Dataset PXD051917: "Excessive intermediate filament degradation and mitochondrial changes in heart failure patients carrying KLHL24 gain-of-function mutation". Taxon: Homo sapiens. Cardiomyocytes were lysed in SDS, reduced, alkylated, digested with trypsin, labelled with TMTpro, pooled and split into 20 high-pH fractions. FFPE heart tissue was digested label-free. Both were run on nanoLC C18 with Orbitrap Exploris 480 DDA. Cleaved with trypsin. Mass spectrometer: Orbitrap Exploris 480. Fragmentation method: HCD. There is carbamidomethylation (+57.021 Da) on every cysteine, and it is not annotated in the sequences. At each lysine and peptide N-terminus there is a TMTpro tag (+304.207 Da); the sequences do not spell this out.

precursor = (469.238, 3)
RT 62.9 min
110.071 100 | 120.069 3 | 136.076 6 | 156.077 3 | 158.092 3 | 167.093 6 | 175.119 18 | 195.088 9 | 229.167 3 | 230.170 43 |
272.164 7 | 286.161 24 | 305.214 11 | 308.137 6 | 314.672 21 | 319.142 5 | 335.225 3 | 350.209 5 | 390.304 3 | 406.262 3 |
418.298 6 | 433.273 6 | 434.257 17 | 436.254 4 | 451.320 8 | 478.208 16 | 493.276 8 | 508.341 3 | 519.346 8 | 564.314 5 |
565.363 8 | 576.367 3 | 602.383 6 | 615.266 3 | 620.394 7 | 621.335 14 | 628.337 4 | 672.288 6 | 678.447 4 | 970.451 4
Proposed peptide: MGAGLGHGMDR - very high
Chemical formula: C51[13C]7H97N17[15N]2O17S2
Theoretical neutral mass: 1404.6927 Da
Share of listed intensity explained: 51%
Cleavages seen: 8 of 10
Source protein: Heterogeneous nuclear ribonucleoprotein M (HNRNPM, P52272)
Position in protein: 419-429
Order not fixed by the main ion series: G8-D10
Identified fragments: 110.071: imm. H | 158.092: y1-NH3 | 167.093: internal GH-CO | 175.119: y1 | 195.088: internal GH | 305.214: cleaved tag | 308.137: y5 2+ | 436.254: b1 | 478.208: y4 | 493.276: b2 | 564.314: b3 | 615.266: y5 | 621.335: b4 | 672.288: y6 | 970.451: y10